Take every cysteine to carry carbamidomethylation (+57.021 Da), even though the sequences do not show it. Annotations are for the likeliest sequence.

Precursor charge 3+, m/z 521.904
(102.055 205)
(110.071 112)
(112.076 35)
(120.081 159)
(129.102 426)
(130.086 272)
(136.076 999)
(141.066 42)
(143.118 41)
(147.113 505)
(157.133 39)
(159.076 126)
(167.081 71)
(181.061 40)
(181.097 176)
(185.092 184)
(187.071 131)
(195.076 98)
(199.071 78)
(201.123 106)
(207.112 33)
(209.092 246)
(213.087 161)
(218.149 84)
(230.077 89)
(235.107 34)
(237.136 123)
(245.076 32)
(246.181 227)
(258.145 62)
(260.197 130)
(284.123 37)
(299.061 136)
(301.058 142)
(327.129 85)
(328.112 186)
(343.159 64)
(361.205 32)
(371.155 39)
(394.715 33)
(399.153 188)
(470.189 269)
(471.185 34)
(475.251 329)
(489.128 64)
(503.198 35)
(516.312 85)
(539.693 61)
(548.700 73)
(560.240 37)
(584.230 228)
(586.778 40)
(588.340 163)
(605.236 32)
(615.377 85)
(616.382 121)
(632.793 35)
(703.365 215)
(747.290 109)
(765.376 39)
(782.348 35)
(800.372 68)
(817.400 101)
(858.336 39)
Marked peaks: y1 +K 147.11, y2 +V 246.18, y3 +D 361.21, y4 +N 475.25, y5 +I 588.34, y6 +D 703.37, y7 +N 817.40, b2 +DP 213.09, b3 +D 328.11, b4 +A 399.15, b5 +A 470.19, b6 +N 584.23, b7 +Y 747.29, y1-18 129.10, y1-17 130.09, y7-17 800.37, b2-18 195.08, a2 185.09, a4 371.16, precursor^2+ 782.35, internal-DA-28 159.08, internal-DA 187.07, internal-ND 230.08, internal-PDA 284.12, internal-NDI 343.16, imm(Y) 136.08
Proposed peptide: DPDAANYNDINDVK, probability 99%
Mods: none; Calculated monoisotopic mass: 1562.6849 Da; Share of listed intensity explained: 64%; Backbone bonds with an ion: 12 of 13; Species: Homo sapiens; Order not fixed by the main ion series: D1-P2

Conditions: Taxon: Homo sapiens. Recorded for this sample: material: colorectal tissue, microdissected cells (FFPE); clinical group: adenoma. These are HCD spectra.